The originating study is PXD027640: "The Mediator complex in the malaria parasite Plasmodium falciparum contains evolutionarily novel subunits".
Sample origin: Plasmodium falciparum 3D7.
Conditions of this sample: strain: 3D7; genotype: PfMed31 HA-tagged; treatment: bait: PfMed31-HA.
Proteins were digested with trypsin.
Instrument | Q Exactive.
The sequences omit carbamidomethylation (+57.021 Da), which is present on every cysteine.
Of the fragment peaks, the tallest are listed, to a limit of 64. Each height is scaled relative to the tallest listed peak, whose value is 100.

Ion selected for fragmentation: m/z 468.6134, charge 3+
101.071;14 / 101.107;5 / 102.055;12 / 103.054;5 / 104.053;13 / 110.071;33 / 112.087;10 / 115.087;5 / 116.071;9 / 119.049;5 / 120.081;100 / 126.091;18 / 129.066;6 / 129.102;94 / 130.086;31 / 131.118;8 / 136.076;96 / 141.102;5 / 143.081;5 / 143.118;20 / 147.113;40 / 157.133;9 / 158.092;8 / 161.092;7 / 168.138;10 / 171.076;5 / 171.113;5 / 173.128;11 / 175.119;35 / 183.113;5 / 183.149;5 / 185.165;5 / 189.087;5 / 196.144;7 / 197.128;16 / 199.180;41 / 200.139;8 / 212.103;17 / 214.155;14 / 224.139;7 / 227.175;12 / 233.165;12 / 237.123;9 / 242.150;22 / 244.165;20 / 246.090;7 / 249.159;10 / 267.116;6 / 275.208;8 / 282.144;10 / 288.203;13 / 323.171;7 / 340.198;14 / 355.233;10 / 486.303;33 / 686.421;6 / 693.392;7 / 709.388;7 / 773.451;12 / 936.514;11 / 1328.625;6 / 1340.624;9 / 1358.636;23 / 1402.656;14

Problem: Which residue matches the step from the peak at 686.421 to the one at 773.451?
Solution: Delta = 87.030; match: serine (S) (residue mass 87.032).

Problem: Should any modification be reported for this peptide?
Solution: No, none.

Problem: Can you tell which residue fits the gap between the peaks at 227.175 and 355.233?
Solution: Measured gap 128.058 versus residue mass 128.059: a match to glutamine (Q).

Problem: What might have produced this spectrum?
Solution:
1. ILQLYSSLPNKK, confident

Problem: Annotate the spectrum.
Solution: 101.071 immonium Q | 101.107 immonium K | 129.102 y1-H2O | 130.086 y1-NH3 | 136.076 immonium Y | 147.113 y1 | 199.180 a2 | 227.175 b2 | 275.208 y2 | 340.198 int(PNK) | 355.233 b3 | 486.303 y4 | 686.421 y6 | 773.451 y7 | 936.514 y8

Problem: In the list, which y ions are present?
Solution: y1, y2, y4, y6, y7 and y8.

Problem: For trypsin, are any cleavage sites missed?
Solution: Number missed: 1, directly after K11.

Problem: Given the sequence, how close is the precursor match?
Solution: Against the calculated m/z of 468.6134, the error is 0.0 ppm.

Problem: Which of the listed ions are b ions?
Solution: b2 and b3.